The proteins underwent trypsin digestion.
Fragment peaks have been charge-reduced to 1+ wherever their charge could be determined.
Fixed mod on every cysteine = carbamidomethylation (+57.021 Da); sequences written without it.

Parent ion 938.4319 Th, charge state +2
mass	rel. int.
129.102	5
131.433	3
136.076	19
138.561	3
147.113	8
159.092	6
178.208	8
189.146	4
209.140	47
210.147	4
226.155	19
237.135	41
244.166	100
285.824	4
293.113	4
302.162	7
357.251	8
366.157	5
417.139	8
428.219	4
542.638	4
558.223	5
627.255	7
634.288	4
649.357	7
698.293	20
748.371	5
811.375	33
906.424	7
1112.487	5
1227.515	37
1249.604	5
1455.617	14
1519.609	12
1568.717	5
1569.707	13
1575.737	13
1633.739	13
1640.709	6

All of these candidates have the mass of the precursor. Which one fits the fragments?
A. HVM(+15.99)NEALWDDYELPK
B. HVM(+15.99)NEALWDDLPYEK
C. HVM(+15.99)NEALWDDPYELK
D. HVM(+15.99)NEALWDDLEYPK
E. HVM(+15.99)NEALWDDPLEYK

Candidate A. Matched ions (b and y): 12 for A, 9 for B, 9 for C, 10 for D and 9 for E.

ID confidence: 99%
Annotated peaks:
* 129.102 = y1-H2O
* 136.076 = imm(Y)
* 147.113 = y1
* 159.092 = imm(W)
* 209.140 = a2
* 226.155 = y2-H2O
* 237.135 = b2
* 244.166 = y2
* 293.113 = int YE
* 357.251 = y3
* 366.157 = b3-H2O
* 417.139 = int WDD
* 627.255 = b5
* 649.357 = y5
* 698.293 = b6
* 811.375 = b7
* 1112.487 = b9
* 1227.515 = b10
* 1249.604 = y10
* 1455.617 = b12-CH4SO
* 1519.609 = b12
* 1575.737 = y13-CH4SO